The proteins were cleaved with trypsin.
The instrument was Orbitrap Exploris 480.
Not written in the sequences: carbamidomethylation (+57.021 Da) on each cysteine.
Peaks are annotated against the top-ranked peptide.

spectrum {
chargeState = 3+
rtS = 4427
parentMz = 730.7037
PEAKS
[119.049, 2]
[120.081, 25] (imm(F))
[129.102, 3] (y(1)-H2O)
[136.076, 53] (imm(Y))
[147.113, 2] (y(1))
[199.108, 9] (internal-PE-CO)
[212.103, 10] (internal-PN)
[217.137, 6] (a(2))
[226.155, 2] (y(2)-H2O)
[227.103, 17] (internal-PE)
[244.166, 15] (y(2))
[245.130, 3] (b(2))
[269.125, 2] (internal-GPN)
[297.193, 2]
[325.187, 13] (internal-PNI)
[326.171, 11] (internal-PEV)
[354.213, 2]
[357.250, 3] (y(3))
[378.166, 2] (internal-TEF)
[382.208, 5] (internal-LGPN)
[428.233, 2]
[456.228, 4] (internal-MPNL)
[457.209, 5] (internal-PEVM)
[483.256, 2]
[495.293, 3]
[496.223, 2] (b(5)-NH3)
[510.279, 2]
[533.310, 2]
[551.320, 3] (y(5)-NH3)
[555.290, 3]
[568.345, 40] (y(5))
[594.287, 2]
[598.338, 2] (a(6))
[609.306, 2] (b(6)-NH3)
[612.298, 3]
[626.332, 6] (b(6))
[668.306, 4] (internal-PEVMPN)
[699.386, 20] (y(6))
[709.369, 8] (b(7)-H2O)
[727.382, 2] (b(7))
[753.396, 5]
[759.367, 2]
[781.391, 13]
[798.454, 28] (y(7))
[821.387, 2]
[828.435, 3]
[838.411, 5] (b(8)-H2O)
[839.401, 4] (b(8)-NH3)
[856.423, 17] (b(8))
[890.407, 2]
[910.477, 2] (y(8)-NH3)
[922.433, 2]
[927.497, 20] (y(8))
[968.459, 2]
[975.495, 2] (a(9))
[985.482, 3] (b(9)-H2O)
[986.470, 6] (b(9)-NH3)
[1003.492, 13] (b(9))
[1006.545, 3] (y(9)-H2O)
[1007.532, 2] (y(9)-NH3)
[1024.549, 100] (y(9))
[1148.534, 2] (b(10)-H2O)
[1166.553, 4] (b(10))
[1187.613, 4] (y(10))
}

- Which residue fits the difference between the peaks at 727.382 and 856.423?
  Spacing 129.041 -> glutamate (E), residue mass 129.043.

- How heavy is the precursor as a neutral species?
  The m/z less the proton mass (1.00728), all multiplied by 3, is 2189.089 Da.

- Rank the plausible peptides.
  MLGPNITEFYPEVMPNLPK [almost certain]

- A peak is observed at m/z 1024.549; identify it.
  m/z 1024.549: y(9), the last 9 residues (PEVMPNLPK), charge 1+.